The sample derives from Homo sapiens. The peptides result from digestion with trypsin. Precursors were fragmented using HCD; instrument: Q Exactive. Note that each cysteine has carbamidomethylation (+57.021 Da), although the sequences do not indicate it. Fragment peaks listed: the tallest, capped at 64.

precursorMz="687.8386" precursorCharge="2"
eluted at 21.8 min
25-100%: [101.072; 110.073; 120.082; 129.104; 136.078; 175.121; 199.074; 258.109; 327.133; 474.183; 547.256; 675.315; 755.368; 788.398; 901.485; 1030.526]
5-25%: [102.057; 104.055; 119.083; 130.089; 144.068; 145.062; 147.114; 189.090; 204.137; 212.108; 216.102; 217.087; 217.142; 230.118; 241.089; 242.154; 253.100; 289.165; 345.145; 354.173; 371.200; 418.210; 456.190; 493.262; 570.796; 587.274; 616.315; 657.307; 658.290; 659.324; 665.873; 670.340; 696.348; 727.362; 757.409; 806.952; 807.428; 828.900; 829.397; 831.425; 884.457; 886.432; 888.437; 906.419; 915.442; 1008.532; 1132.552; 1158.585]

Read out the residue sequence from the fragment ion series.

The precursor's neutral mass is 1373.663 Da, given m/z 687.8386 and charge 2+.

The y ions, taken from the C-terminus, build up from water plus a proton (19.018):
y1 175.121: +156.103 = R
y2 289.165: +114.044 = N
y3 418.210: +129.045 = E
y4 547.256: +129.046 = E
y5 675.315: +128.059 = Q
y6 788.398: +113.083 = L/I
y7 901.485: +113.087 = L/I
y8 1030.526: +129.041 = E
y9 1158.585: +128.059 = Q
Intact peptide (MH+) less the final y ion: 216.08 = a mass that would fit D + T, or E + S

We read the b series from the N-terminus, starting from a proton (1.007):
b2 217.087: +216.080 = a mass that would fit D + T, or E + S
b3 345.145: +128.058 = Q
b5 587.274: +242.129 = a mass that would fit E + L/I, or K + N

Reading, N- to C-terminus: [216.080]QELLQEENR (unresolved stretches are given as masses). I and L are not distinguished.

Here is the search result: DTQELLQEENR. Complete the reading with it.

The gap of 216.080 is DT, calculated 216.075.
The whole peptide comes to 1373.642 Da, against 1373.663 measured.

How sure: 99%
Fragment ions:
y1	175.121
y2	289.165
y3	418.210
y4	547.256
y5	675.315
y6	788.398
y7	901.485
y8	1030.526
y9	1158.585
b2	217.087
b3	345.145
b5	587.274
y5-H2O	657.307
y5-NH3	658.290
y7-NH3	884.457
y9-H2O^2	570.796
b2-H2O	199.074
b3-H2O	327.133
a2	189.090
int(TQ)	230.118
int(LQ)	242.154
int(QE)	258.109
imm. Q	101.072
imm. E	102.057